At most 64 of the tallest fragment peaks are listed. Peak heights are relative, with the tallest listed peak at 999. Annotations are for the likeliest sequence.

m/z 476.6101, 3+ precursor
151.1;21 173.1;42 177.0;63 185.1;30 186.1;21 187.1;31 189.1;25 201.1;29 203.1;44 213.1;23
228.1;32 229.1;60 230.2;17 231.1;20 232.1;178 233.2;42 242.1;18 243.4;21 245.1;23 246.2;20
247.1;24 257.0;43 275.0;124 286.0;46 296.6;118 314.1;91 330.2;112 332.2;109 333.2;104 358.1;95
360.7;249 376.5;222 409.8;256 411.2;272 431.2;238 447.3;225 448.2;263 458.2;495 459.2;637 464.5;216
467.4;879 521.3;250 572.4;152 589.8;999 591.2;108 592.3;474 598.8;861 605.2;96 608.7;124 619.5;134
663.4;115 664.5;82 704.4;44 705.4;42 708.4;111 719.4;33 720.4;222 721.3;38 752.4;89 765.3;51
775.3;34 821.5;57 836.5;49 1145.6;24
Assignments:
y1 +K(+4.03) 151.1
y4 +EQI 521.3
y5 +A 592.3
y5(2+) 296.6
y6 +A 663.4
y6(2+) 332.2
y7 +G 720.4
y7(2+) 360.7
y8 +T 821.5
y8(2+) 411.2
y11(2+) +PFM 598.8
b2 +VK(+4.03) 232.1
b6 708.4
b7 +G 765.3
b8 +A 836.5
y2-NH3 247.1
y11-H2O(2+) 589.8
b4-H2O 458.2
b4-NH3 459.2
b8-H2O(2+) 409.8
a4 448.2
y7 isotope 721.3
Best hit: VK(+4.03)PFMTGAAEQIK(+4.03)
Certainty: secure
Elemental formula: C64H98[2H]8N16O18S; Precursor error: -0.6 ppm; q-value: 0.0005; Neutral mass: 1426.808 Da

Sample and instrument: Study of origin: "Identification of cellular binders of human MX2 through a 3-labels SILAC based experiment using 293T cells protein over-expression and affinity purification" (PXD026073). Sampled organism(s): Homo sapiens. Sample details: strain: 293T; material: cell lysate; extract: streptavidin affinity purification. Digestion was done with trypsin. Instrument: LTQ Orbitrap Velos. Fragment tolerance: 0.5 m/z.